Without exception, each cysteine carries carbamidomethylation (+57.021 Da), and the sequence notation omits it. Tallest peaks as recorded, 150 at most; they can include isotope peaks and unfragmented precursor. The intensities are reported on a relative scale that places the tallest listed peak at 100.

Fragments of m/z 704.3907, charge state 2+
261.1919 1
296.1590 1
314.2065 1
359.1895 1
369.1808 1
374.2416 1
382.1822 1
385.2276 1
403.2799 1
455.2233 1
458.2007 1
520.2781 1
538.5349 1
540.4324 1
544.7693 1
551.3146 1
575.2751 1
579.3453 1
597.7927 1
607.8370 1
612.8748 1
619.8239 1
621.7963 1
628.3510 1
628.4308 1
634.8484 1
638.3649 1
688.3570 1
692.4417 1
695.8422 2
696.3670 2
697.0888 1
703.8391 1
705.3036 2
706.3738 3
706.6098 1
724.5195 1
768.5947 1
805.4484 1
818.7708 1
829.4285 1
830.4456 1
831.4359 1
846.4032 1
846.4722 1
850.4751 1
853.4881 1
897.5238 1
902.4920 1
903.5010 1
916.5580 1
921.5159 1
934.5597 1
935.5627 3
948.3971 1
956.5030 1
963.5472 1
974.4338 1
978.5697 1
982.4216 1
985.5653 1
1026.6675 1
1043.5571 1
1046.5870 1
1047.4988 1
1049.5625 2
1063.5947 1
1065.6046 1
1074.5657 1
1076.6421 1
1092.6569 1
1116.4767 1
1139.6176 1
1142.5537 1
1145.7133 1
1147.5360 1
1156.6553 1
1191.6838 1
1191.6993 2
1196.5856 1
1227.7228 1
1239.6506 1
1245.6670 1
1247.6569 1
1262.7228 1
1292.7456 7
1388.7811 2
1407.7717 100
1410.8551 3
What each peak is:
m/z 579.3453: y4
m/z 692.4417: y5
m/z 934.5597: y7
m/z 1063.5947: y8
m/z 1191.6993: y9
m/z 1292.7456: y10
m/z 829.4285: b7
m/z 1043.5571: b8
m/z 916.5580: y7-18
m/z 1046.5870: y8-17
m/z 638.3649: y10-17^2
m/z 1407.7717: precursor
Best match: DTKEEILK(+86.04)AFK
Estimated probability: 20%
Alternatives: DTKEEILKAFK(+86.04) (15%)
Localization is not certain.
Precursor neutral mass: 1406.767 Da

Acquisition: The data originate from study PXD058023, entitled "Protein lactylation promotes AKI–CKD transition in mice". The sample was prepared from Mus musculus. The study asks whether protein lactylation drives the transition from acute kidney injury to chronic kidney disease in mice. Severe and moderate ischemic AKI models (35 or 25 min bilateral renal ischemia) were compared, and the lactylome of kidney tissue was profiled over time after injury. Experimental condition: material: kidney. Proteins were cut into peptides with trypsin. For these measurements the instrument was timsTOF Pro. Processing: isotope clusters collapsed and converted to charge 1; other peaks left as measured.